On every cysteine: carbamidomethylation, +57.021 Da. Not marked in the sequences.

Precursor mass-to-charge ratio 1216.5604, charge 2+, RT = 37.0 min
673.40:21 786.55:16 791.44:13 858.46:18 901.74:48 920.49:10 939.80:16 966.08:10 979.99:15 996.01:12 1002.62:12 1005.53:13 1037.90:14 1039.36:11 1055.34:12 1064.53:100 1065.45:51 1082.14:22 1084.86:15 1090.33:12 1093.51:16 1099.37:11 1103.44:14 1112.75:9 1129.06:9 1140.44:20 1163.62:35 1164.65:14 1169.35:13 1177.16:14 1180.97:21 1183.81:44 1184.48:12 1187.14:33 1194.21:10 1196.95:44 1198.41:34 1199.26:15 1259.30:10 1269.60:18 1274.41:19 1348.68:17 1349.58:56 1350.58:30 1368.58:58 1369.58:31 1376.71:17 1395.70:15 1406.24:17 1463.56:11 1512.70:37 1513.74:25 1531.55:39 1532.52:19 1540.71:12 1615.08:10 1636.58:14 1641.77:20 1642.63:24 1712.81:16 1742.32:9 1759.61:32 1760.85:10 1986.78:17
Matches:
1. AFEADADAEYDAVYDINLADIK (0.99)
Modified residues: none; Precursor mass error: -0.2 ppm; Intensity explained: 55%; Bond coverage: 12 of 21; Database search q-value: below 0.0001; Order taken from the database: F2-D7, N17-L18, A19-K22
Peak labels: 1064.53 -> y9, 1368.58 -> b13, 1349.58 -> y12, 1065.45 -> y9 M+1, 1531.55 -> b14, 1512.70 -> y13, 1163.62 -> y10, 1198.41 -> b11, 1759.61 -> b16, 1369.58 -> b13 M+1, 1350.58 -> y12 M+1, 1513.74 -> y13 M+1, 1642.63 -> y14 M+1, 1180.97 -> y21++, 673.40 -> y6, 1641.77 -> y14, 1532.52 -> b14 M+1, 1269.60 -> b12, 1986.78 -> b18, 1712.81 -> y15, 786.55 -> y7, 1199.26 -> b11 M+1, 1164.65 -> y10 M+1, 791.44 -> b8, 1055.34 -> a10, 920.49 -> b9

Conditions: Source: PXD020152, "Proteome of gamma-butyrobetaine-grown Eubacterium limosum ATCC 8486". The material is from Eubacterium limosum. Sample details: strain: ATCC 8486; genome: CP019962.1; material: cells; treatment: gamma-butyrobetaine as growth substrate; dose: 50 mM; medium: defined anaerobic low salt medium. Digested with trypsin. Instrument for these spectra: Orbitrap Fusion. Fragment tolerance: 0.5 m/z.